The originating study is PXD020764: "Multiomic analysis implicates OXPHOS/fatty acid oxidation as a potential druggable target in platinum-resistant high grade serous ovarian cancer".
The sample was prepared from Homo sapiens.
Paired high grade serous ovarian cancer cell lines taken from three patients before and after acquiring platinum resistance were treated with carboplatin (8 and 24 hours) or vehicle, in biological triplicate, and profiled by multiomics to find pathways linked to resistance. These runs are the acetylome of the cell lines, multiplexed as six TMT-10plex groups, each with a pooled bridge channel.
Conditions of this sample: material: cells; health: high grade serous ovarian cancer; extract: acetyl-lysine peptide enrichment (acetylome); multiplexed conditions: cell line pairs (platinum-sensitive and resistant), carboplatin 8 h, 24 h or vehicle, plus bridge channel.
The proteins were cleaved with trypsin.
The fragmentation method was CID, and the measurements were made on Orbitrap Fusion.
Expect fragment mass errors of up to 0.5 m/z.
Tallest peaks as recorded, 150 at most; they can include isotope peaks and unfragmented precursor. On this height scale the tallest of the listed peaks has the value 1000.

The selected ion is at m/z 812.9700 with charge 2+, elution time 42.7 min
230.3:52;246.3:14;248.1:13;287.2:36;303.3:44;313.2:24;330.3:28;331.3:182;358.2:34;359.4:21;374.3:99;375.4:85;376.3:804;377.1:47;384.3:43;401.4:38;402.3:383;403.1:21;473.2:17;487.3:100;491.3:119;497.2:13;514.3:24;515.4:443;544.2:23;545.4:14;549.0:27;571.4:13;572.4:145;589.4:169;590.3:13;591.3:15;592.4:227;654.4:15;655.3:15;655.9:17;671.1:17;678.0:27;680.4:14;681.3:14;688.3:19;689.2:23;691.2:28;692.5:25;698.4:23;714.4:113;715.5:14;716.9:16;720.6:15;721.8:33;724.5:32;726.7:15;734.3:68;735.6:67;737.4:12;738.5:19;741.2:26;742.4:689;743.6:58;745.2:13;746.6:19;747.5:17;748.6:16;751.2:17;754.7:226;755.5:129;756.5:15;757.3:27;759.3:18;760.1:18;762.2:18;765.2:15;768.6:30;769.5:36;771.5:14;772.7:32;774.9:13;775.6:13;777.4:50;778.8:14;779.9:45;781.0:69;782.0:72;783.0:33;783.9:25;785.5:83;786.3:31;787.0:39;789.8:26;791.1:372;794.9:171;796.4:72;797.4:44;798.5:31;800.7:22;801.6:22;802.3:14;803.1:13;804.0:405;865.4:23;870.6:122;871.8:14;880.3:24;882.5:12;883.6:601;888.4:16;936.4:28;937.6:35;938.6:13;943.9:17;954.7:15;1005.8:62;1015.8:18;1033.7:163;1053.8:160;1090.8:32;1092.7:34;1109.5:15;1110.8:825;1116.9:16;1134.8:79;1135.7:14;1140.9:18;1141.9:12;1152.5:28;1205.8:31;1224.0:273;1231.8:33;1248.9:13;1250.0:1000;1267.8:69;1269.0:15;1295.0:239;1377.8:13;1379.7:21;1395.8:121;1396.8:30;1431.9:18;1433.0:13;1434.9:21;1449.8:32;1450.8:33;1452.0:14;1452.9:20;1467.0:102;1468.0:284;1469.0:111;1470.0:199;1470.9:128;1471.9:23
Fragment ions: 376.3: y1 +K(+229.16), 491.3: y2 +D, 592.4: y3 +T, 755.5: y4 +Y, 883.6: y6 +AG, 1053.8: y7 +K(+42.01), 1110.8: y8 +G, 1224.0: y9 +I, 1295.0: y10 +A, 331.3: b1 +(+229.16)-T, 402.3: b2 +A, 515.4: b3 +I, 572.4: b4 +G, 742.4: b5 +K(+42.01), 870.6: b7 +AG, 1033.7: b8 +Y, 1134.8: b9 +T, 1250.0: b10 +D, 1092.7: y8-H2O, 1205.8: y9-H2O, 384.3: b2-H2O, 724.5: b5-H2O, 1231.8: b10-H2O, 303.3: a1, 374.3: a2, 487.3: a3, 804.0: p-H2O(2+), 377.1: y1 13C, 403.1: b2 13C, 743.6: b5 13C, 756.5: y4 13C, 1135.7: b9 13C
Proposed peptide: (+229.16)-TAIGK(+42.01)AGYTDK(+229.16) (0.99)
Formula: C67[13C]8H123N15[15N]2O22 | Precursor mass error: +1.0 ppm | Bond coverage: 9 of 10 | Protein's organism: Homo sapiens | Measured neutral mass: 1623.925 Da